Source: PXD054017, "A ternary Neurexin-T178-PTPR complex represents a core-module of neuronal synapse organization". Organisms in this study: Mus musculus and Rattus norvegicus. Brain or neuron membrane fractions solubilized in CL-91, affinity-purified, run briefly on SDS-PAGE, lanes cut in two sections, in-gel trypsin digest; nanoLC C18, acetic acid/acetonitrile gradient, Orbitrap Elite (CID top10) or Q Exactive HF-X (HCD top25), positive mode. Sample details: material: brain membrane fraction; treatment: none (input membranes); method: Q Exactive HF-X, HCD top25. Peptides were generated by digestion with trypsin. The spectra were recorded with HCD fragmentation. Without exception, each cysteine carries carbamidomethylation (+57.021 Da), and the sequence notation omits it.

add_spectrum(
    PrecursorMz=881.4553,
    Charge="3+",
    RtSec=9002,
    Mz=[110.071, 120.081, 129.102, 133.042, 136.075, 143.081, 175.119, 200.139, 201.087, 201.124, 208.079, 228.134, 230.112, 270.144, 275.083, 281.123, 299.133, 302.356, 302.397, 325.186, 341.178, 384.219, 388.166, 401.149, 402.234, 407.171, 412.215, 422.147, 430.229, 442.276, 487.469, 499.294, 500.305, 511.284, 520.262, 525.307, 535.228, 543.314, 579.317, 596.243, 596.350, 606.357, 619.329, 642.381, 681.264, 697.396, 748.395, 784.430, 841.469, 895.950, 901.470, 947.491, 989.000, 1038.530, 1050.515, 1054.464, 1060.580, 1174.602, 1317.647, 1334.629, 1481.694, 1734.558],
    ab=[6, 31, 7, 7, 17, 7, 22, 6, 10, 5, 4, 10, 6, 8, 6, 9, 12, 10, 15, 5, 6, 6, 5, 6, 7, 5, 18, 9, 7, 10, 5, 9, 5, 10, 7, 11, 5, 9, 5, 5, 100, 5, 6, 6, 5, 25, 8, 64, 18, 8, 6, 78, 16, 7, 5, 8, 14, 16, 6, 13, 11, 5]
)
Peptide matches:
1) AASSILVGAMFIFCNLYSTPGPAVR 0.99
Molecular formula: C120H188N30O33S2 | Intensity explained: 73% | Backbone bonds with an ion: 17 of 24 | Order taken from the database: S4-I5, G8-M10, F11-I12, P22-V24
Annotation: y1 = 175.119; y4 = 442.276; y5 = 499.294; y6 = 596.350; y7 = 697.396; y8 = 784.430; y9 = 947.491; y10 = 1060.580; y11 = 1174.602; y12 = 1334.629; y13 = 1481.694; y19^2 = 1050.515; b2 = 143.081; b3 = 230.112; b5 = 430.229; b6 = 543.314; b7 = 642.381; b10 = 901.470; y6-NH3 = 579.317; b4-H2O = 299.133; b5-H2O = 412.215; b6-H2O = 525.307; a5 = 402.234; int NL-CO = 200.139; int SI = 201.124; int NL = 228.134; int CN = 275.083; int GPAV = 325.186; int CNL = 388.166; int GAMF = 407.171; int FCN = 422.147; int IFCN = 535.228; immonium F = 120.081; immonium C(cam) = 133.042; immonium Y = 136.075; y5 M+1 = 500.305